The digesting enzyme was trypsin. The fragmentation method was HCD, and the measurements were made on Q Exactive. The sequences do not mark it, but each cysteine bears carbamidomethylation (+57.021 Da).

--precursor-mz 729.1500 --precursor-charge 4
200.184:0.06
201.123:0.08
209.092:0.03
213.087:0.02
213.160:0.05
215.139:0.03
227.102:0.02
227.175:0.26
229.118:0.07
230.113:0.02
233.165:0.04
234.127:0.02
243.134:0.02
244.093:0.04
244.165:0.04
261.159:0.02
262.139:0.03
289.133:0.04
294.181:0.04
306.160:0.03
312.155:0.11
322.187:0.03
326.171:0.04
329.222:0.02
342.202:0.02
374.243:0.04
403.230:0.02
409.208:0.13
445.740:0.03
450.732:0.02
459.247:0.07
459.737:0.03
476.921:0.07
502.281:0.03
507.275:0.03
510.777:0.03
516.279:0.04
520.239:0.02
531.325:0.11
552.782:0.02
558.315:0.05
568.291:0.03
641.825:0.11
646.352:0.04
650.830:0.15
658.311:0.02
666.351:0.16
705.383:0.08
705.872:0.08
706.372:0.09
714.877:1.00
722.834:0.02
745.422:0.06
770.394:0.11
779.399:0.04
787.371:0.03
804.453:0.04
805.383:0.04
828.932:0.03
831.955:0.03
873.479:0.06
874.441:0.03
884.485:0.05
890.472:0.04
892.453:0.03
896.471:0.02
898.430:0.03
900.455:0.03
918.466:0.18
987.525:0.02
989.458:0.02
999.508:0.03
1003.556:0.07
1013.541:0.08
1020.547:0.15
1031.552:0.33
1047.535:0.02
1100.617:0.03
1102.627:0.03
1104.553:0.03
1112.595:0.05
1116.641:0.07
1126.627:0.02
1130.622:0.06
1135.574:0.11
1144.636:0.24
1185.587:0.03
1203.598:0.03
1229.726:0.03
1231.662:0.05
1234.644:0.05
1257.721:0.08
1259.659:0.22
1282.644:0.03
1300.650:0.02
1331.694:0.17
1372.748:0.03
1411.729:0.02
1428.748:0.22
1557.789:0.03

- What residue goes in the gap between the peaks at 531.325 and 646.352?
  The two peaks differ by 115.027; this matches aspartate (D), residue mass 115.027.

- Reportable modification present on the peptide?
  No, there is none to report.

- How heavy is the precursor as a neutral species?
  2912.571 Da, i.e. (m/z − 1.00728) × 4.

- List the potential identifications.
  1. ILFIDRDGTLIVEPPVDFQVDRLDK (0.99)

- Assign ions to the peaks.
  262.139,y2
531.325,y4
646.352,y5
745.422,y6
1020.547,y8
510.777,y8 2+
1135.574,y9
568.291,y9 2+
1234.644,y10
1331.694,y11
666.351,y11 2+
1428.748,y12
714.877,y12 2+
476.921,y12 3+
1557.789,y13
779.399,y13 2+
828.932,y14 2+
896.471,y23 3+
227.175,b2
374.243,b3
873.479,b7
1031.552,b9
516.279,b9 2+
1144.636,b10
1257.721,b11
1411.729,y12-NH3
705.872,y12-H2O 2+
770.394,y13-H2O 2+
1013.541,b9-H2O
507.275,b9-H2O 2+
1126.627,b10-H2O
831.955,b15-NH3 2+
1003.556,a9
1116.641,a10
1229.726,a11
201.123,int ID-CO
209.092,int EP-H2O
213.160,int IV
215.139,int TL
227.102,int EP
229.118,int ID
233.165,int LF-CO
261.159,int LF
294.181,int PPV
312.155,int PVD
326.171,int VEP
342.202,int IVE
409.208,int PPVD
706.372,y12-H2O 2+ M+1

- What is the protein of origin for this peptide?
  Histidine biosynthesis bifunctional protein HisB (hisB, B6EJ90), residues 7 to 31.

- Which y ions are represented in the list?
  y2, y4, y5, y6, y8, y9, y10, y11, y12, y13, y14 and y23.